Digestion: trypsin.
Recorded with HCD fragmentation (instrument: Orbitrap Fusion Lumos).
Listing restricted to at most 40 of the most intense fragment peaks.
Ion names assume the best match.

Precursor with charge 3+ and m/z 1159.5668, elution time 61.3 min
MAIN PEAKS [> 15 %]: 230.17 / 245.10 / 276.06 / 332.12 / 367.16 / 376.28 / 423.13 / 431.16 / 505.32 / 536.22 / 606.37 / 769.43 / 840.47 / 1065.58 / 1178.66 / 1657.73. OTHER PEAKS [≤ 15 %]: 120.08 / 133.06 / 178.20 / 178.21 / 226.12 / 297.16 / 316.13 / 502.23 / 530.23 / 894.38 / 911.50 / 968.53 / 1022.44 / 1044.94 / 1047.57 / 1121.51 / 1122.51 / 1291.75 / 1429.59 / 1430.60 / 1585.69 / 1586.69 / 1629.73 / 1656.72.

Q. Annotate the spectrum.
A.
  120.08 immonium F
  226.12 int GAP
  230.17 cleaved tag
  245.10 int PM(+15.99)
  276.06 b2
  297.16 int PGAA
  316.13 int APM(+15.99)
  376.28 y1
  423.13 b3
  431.16 int PM(+15.99)AD
  505.32 y2
  530.23 int PM(+15.99)ADV
  536.22 b4
  606.37 y3
  769.43 y4
  840.47 y5
  911.50 y6
  968.53 y7
  1047.57 y8-H2O
  1065.58 y8
  1178.66 y9
  1291.75 y10
  1429.59 b12
  1430.60 b12 M+1
  1585.69 b14
  1586.69 b14 M+1
  1656.72 b15
  1657.73 b15 M+1

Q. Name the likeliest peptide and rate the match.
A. DC(+57.02)FIVYQGHHGDVGAPM(+15.99)ADVILPGAAYTEK(+229.16) [95%]

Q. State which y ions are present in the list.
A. y1, y2, y3, y4, y5, y6, y7, y8, y9 and y10.